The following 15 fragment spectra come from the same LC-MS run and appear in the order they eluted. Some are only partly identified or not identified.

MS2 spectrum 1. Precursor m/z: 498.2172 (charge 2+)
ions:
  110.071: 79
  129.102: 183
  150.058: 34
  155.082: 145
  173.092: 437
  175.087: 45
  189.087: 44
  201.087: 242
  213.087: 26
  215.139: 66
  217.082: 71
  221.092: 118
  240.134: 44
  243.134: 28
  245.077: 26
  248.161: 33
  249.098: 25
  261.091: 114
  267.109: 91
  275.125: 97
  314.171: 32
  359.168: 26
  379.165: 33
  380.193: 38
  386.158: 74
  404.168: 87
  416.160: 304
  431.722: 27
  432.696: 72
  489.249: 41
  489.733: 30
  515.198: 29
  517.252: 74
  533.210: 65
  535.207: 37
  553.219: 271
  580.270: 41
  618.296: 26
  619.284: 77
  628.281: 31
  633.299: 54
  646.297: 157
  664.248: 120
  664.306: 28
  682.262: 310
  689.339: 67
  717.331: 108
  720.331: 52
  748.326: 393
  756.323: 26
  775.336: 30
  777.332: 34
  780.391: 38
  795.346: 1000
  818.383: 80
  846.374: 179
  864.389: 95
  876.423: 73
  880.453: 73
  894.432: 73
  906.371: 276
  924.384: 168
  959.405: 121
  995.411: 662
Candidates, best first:
  AEIEHHEM | high
Modifications: none; Explained intensity: 61%; Source protein: Protein polybromo-1 (PBRM1, Q86U86); Neutral mass: 994.420 Da
Annotation: 795.346 is y6+, 173.092 is a2+, 682.262 is y5+, 416.160 is y3+, 906.371 is y7-H2O+, 553.219 is y4+, 201.087 is b2+, 846.374 is b7+, 924.384 is y7+, 664.248 is y5-H2O+, 261.091 is y2-H2O+, 717.331 is b6+, 275.125 is int(HH), 267.109 is int(EH), 404.168 is int(EHH), 818.383 is a7+, 110.071 is imm H, 386.158 is int(EHH-H2O), 517.252 is int(IEHH), 689.339 is a6+, 215.139 is int(EI-CO), 533.210 is int(EHHE), 580.270 is b5+, 380.193 is int(IEH), 535.207 is y4-H2O+, 777.332 is y6-H2O+, 150.058 is y1+, 314.171 is b3+, 243.134 is int(EI), 359.168 is b6++, 249.098 is int(EH-H2O)

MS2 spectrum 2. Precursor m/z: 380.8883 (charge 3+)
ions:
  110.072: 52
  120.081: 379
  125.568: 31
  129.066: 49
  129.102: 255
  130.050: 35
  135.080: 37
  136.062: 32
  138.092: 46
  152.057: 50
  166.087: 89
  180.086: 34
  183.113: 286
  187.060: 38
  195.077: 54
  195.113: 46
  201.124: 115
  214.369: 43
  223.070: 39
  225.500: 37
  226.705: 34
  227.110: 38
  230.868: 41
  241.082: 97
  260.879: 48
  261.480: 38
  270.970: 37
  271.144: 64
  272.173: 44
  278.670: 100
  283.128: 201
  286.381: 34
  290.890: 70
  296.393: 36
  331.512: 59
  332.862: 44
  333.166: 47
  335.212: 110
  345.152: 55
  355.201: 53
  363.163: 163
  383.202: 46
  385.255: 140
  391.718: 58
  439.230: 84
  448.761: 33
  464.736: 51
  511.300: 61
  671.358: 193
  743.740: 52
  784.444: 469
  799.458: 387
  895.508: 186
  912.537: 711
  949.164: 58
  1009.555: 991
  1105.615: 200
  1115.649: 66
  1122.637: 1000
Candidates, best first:
  EVKDRQPRL | high
Modifications: none; Explained intensity: 34%; Source protein: Utrophin (UTRN, P46939); Neutral mass: 1139.643 Da
Annotation: 1009.555 is b8+, 912.537 is y7+, 784.444 is y6+, 895.508 is y7-NH3+, 385.255 is y3+, 201.124 is a2+, 335.212 is y5++

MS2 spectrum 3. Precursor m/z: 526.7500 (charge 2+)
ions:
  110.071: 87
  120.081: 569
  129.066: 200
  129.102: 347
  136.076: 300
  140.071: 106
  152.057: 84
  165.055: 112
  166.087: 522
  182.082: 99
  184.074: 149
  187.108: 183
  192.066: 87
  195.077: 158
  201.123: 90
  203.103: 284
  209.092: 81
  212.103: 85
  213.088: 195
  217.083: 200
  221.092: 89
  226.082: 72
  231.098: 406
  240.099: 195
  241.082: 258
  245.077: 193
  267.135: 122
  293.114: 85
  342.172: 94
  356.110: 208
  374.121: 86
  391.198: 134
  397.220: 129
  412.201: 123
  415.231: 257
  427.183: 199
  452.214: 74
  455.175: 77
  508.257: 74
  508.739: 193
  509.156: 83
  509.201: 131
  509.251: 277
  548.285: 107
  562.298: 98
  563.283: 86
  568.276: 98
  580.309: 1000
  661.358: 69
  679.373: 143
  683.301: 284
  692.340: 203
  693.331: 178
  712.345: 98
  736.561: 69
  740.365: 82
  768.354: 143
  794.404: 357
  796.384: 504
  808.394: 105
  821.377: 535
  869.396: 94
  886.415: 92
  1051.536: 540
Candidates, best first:
  EEDVKQGTF | high
Modifications: none; Explained intensity: 36%; Source protein: Guanylate-binding protein 2 (GBP2, P32456); Neutral mass: 1051.485 Da
Annotation: 580.309 is y5+, 120.081 is imm F, 166.087 is y1+, 231.098 is a2+, 794.404 is y7+, 241.082 is b2-H2O+, 415.231 is int(KQGT), 356.110 is b3-H2O+, 679.373 is y6+, 768.354 is b7-H2O+, 267.135 is y2+, 562.298 is y5-H2O+, 869.396 is b8-H2O+, 374.121 is b3+, 563.283 is y5-NH3+, 455.175 is b4-H2O+, 452.214 is y4+

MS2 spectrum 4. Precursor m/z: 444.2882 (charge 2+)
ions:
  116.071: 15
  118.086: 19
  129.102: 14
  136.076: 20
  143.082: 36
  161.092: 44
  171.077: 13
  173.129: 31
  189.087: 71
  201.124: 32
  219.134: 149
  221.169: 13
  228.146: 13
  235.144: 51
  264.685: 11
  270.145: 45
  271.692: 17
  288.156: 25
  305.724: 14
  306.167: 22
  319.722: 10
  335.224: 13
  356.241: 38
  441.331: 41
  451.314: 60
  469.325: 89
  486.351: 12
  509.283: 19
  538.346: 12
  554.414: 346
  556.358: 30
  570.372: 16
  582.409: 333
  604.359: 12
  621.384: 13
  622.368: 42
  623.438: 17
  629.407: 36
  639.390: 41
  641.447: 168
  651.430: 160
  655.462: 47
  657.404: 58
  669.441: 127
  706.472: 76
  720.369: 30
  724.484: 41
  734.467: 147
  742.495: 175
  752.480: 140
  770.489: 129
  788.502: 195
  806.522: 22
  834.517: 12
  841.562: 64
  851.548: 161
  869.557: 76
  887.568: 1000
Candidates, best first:
  RAKLISTV | high
Modifications: none; Explained intensity: 66%; Source protein: RRP15-like protein (RRP15, Q9Y3B9); Neutral mass: 886.562 Da
Annotation: 887.568 is precursor+, 554.414 is a5+, 582.409 is b5+, 742.495 is a7+, 641.447 is a6+, 651.430 is b6-H2O+, 219.134 is y2+, 752.480 is b7-H2O+, 770.489 is b7+, 669.441 is b6+, 469.325 is b4+, 451.314 is b4-H2O+, 441.331 is a4+, 356.241 is b3+, 201.124 is y2-H2O+, 288.156 is y3-H2O+, 306.167 is y3+, 118.086 is y1+, 335.224 is b6++, 228.146 is b2+

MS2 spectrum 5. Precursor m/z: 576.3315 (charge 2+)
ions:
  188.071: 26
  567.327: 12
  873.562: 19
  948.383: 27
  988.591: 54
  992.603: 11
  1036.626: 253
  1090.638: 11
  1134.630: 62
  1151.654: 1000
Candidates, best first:
  DTRRKILSY | low
Neutral mass: 1150.648 Da
Annotation: 1151.654 is precursor+, 1036.626 is y8+, 567.327 is precursor-H2O++

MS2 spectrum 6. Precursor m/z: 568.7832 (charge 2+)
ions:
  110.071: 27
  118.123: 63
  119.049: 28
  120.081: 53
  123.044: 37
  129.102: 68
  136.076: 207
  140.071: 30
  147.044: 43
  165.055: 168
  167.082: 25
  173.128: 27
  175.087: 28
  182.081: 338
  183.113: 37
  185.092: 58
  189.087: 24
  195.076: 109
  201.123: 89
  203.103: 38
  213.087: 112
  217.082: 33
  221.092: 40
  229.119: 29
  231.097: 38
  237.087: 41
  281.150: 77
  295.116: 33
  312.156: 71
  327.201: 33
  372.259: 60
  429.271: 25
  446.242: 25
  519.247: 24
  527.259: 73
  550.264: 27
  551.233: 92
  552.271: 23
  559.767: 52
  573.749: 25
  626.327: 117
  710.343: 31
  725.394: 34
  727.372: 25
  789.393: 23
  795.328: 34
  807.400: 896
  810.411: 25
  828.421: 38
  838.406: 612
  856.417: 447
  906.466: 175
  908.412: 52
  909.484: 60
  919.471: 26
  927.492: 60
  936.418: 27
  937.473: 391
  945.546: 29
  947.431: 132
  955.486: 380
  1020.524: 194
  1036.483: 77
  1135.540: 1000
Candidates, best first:
  ETVPRSGEVY | high
Modifications: none; Explained intensity: 59%; Neutral mass: 1135.552 Da
Annotation: 807.400 is y7+, 838.406 is b8-H2O+, 856.417 is b8+, 937.473 is b9-H2O+, 955.486 is b9+, 182.081 is y1+, 136.076 is imm Y, 906.466 is y8+, 626.327 is int(PRSGEV), 213.087 is b2-H2O+, 201.123 is int(TV), 281.150 is y2+, 527.259 is int(PRSGE), 312.156 is b3-H2O+, 927.492 is a9+, 828.421 is a8+, 203.103 is a2+, 231.097 is b2+, 183.113 is int(TV-H2O), 710.343 is y6+, 229.119 is int(EV), 173.128 is int(TV-CO), 727.372 is b7+, 789.393 is y7-H2O+

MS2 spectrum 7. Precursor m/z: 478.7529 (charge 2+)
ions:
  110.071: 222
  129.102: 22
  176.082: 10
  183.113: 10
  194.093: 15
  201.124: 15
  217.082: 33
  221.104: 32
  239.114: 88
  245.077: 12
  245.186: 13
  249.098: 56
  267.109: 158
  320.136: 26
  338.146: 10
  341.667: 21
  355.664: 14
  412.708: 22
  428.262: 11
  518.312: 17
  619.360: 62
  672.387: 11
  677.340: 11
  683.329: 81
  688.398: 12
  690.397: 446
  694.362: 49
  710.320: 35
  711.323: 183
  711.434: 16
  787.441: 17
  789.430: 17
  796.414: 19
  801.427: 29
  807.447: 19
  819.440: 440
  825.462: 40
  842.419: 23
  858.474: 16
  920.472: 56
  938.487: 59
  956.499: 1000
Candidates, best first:
  HEATVRLM | high
Modifications: none; Explained intensity: 78%; Source protein: Sterol regulatory element-binding protein 2 (SREBF2, Q12772); Neutral mass: 955.491 Da
Annotation: 956.499 is precursor+, 690.397 is y6+, 819.440 is y7+, 110.071 is imm H, 267.109 is b2+, 239.114 is a2+, 619.360 is y5+, 249.098 is b2-H2O+, 694.362 is b6+, 801.427 is y7-H2O+, 320.136 is b3-H2O+, 807.447 is b7+, 789.430 is b7-H2O+, 518.312 is y4+, 201.124 is int(TV), 672.387 is y6-H2O+, 677.340 is b6-NH3+, 428.262 is int(ATVR), 338.146 is b3+, 183.113 is int(TV-H2O)

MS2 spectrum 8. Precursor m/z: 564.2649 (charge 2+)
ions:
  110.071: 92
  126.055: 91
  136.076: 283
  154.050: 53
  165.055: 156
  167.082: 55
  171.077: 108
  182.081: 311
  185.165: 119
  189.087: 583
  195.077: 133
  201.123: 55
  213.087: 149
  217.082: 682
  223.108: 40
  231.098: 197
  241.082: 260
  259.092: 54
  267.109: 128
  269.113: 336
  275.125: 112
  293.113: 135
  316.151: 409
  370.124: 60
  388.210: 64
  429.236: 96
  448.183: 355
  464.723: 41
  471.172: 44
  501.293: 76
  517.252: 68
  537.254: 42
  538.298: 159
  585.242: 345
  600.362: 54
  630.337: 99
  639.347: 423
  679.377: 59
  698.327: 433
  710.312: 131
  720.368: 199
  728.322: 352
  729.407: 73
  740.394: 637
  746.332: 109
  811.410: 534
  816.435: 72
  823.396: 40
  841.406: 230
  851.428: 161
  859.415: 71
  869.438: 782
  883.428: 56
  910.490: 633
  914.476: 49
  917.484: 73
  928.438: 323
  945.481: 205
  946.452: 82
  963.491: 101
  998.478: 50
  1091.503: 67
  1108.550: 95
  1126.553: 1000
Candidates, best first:
  EEETTRISY | high
Modifications: none; Explained intensity: 38%; Source protein: Thioredoxin-like protein 1 (TXNL1, O43396); Neutral mass: 1126.515 Da
Annotation: 869.438 is y7+, 740.394 is y6+, 639.347 is y5+, 728.322 is b6-H2O+, 269.113 is y2+, 928.438 is b8-H2O+, 182.081 is y1+, 136.076 is imm Y, 241.082 is b2-H2O+, 841.406 is b7-H2O+, 231.098 is a2+, 851.428 is y7-H2O+, 538.298 is y4+, 746.332 is b6+, 946.452 is b8+, 859.415 is b7+, 370.124 is b3-H2O+, 259.092 is b2+, 998.478 is y8+, 471.172 is b4-H2O+, 464.723 is b8-H2O++
Probably mixed in: SEVILHHEY, 2+, precursor 563.78. Ions: 217.082 is b2+, 316.151 is b3+, 429.236 is b4+, 448.183 is y3+, 585.242 is y4+, 679.377 is b6+, 698.327 is y5+, 811.410 is y6+, 816.435 is b7+, 945.481 is b8+

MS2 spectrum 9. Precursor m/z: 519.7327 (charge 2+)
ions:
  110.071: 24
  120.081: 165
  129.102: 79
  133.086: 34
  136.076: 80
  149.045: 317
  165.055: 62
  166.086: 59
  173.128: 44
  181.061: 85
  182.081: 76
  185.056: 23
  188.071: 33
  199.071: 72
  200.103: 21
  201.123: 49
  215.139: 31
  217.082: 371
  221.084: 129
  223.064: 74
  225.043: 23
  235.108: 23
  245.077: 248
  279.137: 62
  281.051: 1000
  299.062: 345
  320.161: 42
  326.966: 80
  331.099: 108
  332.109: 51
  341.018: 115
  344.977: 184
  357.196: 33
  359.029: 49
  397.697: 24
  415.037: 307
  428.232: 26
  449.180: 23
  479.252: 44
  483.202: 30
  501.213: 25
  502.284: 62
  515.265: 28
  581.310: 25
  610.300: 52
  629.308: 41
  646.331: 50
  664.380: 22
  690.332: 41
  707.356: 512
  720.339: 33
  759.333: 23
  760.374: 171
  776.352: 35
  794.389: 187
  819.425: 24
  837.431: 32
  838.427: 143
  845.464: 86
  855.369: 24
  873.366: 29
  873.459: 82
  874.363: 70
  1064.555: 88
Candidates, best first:
  DESPMKANF | high
Modifications: none; Explained intensity: 28%; Source protein: Protein transport protein Sec24A (SEC24A, O95486); Neutral mass: 1037.451 Da
Annotation: 707.356 is y6+, 217.082 is a2+, 245.077 is b2+, 794.389 is y7+, 120.081 is imm F, 166.086 is y1+, 610.300 is y5+, 332.109 is b3+, 690.332 is y6-NH3+, 357.196 is int(PMK), 428.232 is int(PMKA), 397.697 is y7++, 855.369 is b8-H2O+, 759.333 is b7+

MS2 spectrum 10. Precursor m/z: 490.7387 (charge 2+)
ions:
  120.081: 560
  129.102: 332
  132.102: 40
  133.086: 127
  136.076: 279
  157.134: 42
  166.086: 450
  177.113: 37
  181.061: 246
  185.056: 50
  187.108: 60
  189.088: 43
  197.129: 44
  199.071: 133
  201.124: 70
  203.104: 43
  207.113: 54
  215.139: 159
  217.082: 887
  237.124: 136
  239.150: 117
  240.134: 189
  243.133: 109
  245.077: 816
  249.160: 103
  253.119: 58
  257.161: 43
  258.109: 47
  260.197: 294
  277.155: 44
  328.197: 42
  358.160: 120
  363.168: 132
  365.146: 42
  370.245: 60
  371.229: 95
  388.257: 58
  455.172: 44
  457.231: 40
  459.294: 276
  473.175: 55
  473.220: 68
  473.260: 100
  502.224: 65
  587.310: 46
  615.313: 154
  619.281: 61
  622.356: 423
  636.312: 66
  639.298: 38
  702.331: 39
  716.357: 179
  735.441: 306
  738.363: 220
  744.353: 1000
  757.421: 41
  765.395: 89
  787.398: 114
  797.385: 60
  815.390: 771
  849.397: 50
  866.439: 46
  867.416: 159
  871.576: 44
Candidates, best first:
  SERELEAF | high
Modifications: none; Explained intensity: 42%; Source protein: HAUS augmin-like complex subunit 3 (HAUS3, Q68CZ6); Neutral mass: 979.463 Da
Annotation: 744.353 is b6+, 217.082 is b2+, 815.390 is b7+, 120.081 is imm F, 166.086 is y1+, 716.357 is a6+, 615.313 is b5+, 237.124 is y2+, 199.071 is b2-H2O+, 787.398 is a7+, 502.224 is b4+, 797.385 is b7-H2O+, 189.088 is a2+

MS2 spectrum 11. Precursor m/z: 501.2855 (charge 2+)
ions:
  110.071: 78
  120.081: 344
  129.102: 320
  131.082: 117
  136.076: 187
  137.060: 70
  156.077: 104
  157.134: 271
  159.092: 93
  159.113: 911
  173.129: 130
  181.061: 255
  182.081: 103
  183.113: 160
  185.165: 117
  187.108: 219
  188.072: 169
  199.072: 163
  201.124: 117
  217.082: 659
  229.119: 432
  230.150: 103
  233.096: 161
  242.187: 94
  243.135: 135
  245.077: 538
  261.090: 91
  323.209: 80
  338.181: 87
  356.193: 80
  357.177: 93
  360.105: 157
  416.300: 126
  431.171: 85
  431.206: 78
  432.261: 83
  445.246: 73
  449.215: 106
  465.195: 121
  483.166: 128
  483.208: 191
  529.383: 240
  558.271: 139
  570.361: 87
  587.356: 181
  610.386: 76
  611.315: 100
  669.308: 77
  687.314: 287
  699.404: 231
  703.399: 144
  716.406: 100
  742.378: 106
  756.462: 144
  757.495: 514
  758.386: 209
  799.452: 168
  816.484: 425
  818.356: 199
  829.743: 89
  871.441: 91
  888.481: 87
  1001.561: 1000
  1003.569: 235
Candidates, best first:
  DEDLIRKL | high
Modifications: none; Explained intensity: 27%; Source protein: Ubiquitin-like modifier-activating enzyme 1 (UBA1, P22314); Neutral mass: 1000.556 Da
Annotation: 1001.561 is precursor+, 217.082 is a2+, 245.077 is b2+, 757.495 is y6+, 529.383 is y4+, 360.105 is b3+, 416.300 is y3+, 742.378 is b6+, 242.187 is y2-H2O+

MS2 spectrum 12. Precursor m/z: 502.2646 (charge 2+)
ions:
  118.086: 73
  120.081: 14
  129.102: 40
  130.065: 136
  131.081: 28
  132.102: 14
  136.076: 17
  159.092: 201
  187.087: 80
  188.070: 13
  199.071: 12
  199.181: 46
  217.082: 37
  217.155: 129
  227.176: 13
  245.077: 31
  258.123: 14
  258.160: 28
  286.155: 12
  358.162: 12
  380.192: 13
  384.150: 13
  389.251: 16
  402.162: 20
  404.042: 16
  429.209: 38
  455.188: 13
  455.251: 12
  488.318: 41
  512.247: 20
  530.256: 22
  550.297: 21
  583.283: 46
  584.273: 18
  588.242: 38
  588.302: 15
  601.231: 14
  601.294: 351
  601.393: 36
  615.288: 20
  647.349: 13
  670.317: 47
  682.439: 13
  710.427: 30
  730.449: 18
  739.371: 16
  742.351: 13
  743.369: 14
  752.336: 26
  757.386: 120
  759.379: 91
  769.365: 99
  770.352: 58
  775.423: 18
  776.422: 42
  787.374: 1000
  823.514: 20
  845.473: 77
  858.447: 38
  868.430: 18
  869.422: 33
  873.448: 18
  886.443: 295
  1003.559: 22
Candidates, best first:
  KANDTAWVV | high
Modifications: none; Explained intensity: 69%; Source protein: Arrestin domain-containing protein 1 (ARRDC1, Q8N5I2); Neutral mass: 1002.515 Da
Annotation: 787.374 is b7+, 601.294 is b6+, 886.443 is b8+, 159.092 is imm W, 217.155 is y2+, 769.365 is b7-H2O+, 759.379 is a7+, 118.086 is y1+, 770.352 is b7-NH3+, 583.283 is b6-H2O+, 429.209 is b4+, 858.447 is a8+, 217.082 is int(DT), 869.422 is b8-NH3+, 258.160 is int(WV-CO), 530.256 is b5+, 402.162 is int(ANDT), 512.247 is b5-H2O+, 868.430 is b8-H2O+, 584.273 is b6-NH3+, 258.123 is int(AW), 199.071 is int(DT-H2O), 286.155 is int(WV)
Probably mixed in: SADELVTRI, 2+, precursor 502.28. Ions: 132.102 is y1+, 389.251 is y3+, 488.318 is y4+, 730.449 is y6+, 845.473 is y7+

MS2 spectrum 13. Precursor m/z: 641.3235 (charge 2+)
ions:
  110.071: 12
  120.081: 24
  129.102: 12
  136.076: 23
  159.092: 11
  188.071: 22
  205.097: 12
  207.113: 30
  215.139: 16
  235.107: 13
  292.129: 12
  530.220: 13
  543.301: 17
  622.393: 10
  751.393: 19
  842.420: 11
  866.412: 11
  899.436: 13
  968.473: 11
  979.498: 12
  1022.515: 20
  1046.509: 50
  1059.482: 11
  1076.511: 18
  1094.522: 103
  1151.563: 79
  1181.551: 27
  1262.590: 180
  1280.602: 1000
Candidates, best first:
  EIAPHFAVNHF | low
Neutral mass: 1280.632 Da
Annotation: 120.081 is imm F, 215.139 is a2+, 110.071 is imm H, 979.498 is b9+, 968.473 is y8+

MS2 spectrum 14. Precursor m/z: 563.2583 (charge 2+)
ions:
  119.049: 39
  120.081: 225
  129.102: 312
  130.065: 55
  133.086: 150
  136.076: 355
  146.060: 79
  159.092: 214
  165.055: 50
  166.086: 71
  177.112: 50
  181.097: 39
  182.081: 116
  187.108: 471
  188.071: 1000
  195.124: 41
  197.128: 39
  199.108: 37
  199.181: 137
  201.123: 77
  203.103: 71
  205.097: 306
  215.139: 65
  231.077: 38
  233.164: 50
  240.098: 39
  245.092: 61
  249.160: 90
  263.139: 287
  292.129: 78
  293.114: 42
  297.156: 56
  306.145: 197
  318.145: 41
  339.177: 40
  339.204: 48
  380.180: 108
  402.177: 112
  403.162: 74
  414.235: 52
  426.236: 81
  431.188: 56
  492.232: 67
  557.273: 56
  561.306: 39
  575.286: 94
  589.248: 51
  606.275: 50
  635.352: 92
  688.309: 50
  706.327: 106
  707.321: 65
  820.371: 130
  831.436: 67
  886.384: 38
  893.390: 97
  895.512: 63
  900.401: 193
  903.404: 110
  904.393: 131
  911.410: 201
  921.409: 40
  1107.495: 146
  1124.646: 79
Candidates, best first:
  DVKTMMNTW | high
Modifications: none; Explained intensity: 32%; Source protein: Endoplasmic reticulum aminopeptidase 1 (ERAP1, Q9NZ08); Neutral mass: 1124.502 Da
Annotation: 187.108 is a2+, 205.097 is y1+, 159.092 is imm W, 911.410 is y7+, 306.145 is y2+, 904.393 is b8-NH3+, 820.371 is b7+, 402.177 is y3-H2O+, 903.404 is b8-H2O+, 706.327 is b6+, 575.286 is b5+, 426.236 is b4-H2O+, 403.162 is y3-NH3+, 492.232 is int(KTMM), 557.273 is b5-H2O+, 921.409 is b8+

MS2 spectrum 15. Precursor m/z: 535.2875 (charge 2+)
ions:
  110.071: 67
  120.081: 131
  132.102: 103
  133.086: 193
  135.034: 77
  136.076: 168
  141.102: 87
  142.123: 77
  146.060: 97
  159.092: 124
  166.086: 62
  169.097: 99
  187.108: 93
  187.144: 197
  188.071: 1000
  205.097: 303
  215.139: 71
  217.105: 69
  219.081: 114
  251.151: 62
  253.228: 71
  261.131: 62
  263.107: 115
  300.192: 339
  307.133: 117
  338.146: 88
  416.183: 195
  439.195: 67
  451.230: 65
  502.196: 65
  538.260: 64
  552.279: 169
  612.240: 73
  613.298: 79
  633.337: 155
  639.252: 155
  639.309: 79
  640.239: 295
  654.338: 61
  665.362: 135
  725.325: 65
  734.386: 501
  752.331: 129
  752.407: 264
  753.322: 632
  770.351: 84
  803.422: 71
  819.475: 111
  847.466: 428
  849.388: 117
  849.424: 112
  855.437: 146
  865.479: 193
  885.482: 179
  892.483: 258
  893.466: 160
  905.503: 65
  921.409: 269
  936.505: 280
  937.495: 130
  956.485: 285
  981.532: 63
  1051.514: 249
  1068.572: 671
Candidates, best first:
  ITAEHISIW | high
Modifications: none; Explained intensity: 26%; Source protein: Integrator complex subunit 8 (INTS8, Q75QN2); Neutral mass: 1068.560 Da
Annotation: 734.386 is b7-H2O+, 847.466 is b8-H2O+, 205.097 is y1+, 956.485 is y8+, 187.144 is a2+, 865.479 is b8+, 552.279 is b5+, 855.437 is y7+, 665.362 is b6+, 159.092 is imm W, 338.146 is int(AEH), 215.139 is b2+, 439.195 is int(TAEH), 110.071 is imm H, 451.230 is int(AEHI)

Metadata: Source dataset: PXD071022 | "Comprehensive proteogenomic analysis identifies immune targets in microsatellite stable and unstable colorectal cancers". The origin of the sample is Homo sapiens. The peptides were analyzed without enzymatic digestion. Instrument = Orbitrap Ascend.